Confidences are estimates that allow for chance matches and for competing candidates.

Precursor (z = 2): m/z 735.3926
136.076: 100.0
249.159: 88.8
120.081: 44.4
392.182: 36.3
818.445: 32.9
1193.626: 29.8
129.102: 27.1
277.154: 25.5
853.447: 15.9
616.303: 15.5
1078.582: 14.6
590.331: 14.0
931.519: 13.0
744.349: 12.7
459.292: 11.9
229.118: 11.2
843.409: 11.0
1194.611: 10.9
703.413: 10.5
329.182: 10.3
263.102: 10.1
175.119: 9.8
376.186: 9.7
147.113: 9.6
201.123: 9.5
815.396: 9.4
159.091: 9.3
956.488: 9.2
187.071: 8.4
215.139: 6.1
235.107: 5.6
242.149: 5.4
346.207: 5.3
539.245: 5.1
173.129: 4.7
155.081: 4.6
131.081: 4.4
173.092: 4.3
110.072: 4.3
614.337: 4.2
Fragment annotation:
ion	m/z
y1	147.113
y3	346.207
y4	459.292
y5	590.331
y6	703.413
y7	818.445
y8	931.519
y9	1078.582
y10	1193.626
b2	277.154
b3	392.182
b4	539.245
y1-H2O	129.102
y2-NH3	201.123
y3-NH3	329.182
a2	249.159
internal LD	229.118
internal DF-CO	235.107
internal LQ	242.149
internal DF	263.102
internal LDF	376.186
immonium F	120.081
immonium Y	136.076
Possible peptides: {"YLDFLDIMLQAK": 0.99}
Modifications: none
Calculated monoisotopic mass: 1468.7636 Da
Precursor error: +4.8 ppm
Backbone bonds with an ion: 9 of 11
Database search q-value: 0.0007
Protein: Cytochrome P450 (TRIADDRAFT_33160, B3SCC6)
Residues: 267-278

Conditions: Source species: Trichoplax sp. H2. Sample conditions: material: whole animals. Digested with trypsin. Fragmentation was carried out by HCD, with Q Exactive as the instrument.